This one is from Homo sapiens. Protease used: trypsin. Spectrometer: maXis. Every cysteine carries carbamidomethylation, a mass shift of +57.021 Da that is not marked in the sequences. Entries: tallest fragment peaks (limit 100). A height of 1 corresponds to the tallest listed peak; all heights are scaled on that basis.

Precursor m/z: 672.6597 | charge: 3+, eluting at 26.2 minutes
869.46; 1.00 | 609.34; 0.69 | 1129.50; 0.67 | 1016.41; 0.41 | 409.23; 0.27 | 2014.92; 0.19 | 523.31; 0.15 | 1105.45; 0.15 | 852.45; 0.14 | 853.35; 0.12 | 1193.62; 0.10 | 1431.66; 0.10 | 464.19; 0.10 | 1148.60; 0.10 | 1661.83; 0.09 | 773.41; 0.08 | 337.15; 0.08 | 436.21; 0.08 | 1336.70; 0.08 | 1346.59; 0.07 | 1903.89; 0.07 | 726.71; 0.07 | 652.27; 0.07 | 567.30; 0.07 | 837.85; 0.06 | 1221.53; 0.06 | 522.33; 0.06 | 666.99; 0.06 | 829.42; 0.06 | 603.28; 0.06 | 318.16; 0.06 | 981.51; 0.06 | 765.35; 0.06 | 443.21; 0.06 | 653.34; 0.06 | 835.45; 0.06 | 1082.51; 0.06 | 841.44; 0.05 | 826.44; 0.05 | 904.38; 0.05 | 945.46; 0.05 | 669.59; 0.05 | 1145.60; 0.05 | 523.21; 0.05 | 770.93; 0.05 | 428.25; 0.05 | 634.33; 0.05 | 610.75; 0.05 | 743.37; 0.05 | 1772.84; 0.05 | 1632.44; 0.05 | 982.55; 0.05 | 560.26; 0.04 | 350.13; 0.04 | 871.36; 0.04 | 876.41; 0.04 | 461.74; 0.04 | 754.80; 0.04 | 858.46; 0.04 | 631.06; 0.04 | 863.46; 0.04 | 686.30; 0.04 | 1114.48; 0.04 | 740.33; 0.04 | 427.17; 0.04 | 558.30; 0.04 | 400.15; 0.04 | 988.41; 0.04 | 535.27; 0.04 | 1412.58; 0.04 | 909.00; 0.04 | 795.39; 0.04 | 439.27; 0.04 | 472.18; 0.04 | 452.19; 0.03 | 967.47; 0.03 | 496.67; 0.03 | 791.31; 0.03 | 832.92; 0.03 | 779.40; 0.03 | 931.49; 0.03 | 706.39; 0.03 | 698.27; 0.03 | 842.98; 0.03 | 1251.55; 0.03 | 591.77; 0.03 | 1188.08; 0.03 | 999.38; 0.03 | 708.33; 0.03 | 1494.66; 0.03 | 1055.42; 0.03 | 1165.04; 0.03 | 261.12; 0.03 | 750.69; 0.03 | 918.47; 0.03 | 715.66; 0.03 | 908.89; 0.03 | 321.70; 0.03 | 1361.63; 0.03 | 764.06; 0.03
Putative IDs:
- EPQDTYHYLP(ox)FSLPHR, 40%
Precursor neutral mass: 2014.957 Da
Peak assignments:
mz,ion
869.46,y_7
609.34,y_5
1129.50,b_9-H2O
1016.41,b_8-H2O
409.23,y_3
852.45,y_7-NH3
853.35,b_7-H2O
1661.83,y_13
337.15,b_3-H2O
666.99,p-NH3^3
1145.60,y_9
1772.84,y_14-NH3
982.55,y_8
871.36,b_7
427.17,b_7-H2O^2
1494.66,b_12
261.12,int(P(ox)F)